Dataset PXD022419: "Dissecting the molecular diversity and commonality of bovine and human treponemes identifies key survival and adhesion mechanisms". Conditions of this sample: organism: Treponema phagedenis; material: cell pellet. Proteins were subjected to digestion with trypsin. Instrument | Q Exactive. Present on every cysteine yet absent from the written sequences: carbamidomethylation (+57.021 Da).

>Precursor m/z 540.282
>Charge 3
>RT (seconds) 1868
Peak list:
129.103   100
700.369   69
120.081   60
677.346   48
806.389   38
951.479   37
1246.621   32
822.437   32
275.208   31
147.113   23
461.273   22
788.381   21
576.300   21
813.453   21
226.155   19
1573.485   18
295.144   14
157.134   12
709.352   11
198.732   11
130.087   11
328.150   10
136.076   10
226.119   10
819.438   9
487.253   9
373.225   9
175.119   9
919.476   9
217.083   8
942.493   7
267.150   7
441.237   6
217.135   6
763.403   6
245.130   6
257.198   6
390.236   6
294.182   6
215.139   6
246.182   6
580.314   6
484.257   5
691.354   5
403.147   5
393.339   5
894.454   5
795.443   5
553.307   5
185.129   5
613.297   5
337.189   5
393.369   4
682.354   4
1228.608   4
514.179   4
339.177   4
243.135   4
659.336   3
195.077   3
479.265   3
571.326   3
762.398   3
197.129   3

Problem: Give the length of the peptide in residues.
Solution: 14 residues.

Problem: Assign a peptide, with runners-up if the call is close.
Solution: FPKPTEIETDADKK (confidence 99%)

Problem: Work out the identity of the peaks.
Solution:
ion	m/z
y_1	147.113
y_2	275.208
y_3	390.236
y_4	461.273
y_5	576.300
y_6	677.346
y_6^2+	339.177
y_7	806.389
y_8	919.476
y_11	1246.621
b_2	245.130
b_3	373.225
b_5	571.326
b_6	700.369
b_7	813.453
b_8	942.493
y_1-H2O	129.103
y_1-NH3	130.087
y_2-H2O	257.198
y_6-H2O	659.336
y_7-H2O	788.381
y_11-H2O	1228.608
b_6-H2O	682.354
b_7-H2O	795.443
a_2	217.135
internal EI-CO	215.139
internal TD	217.083
internal PK	226.155
internal EI	243.135
internal PTE	328.150
internal TDAD	403.147
internal PTEI	441.237
imm F	120.081

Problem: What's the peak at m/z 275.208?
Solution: The signal at m/z 275.208 corresponds to y_2, namely the last 2 residues (KK), charge 1+.

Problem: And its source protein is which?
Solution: Type I restriction enzyme endonuclease subunit (hsdR, A0A0B7GXH1, Treponema phagedenis), residues 771 to 784; it is shared, with other genes numbering 1.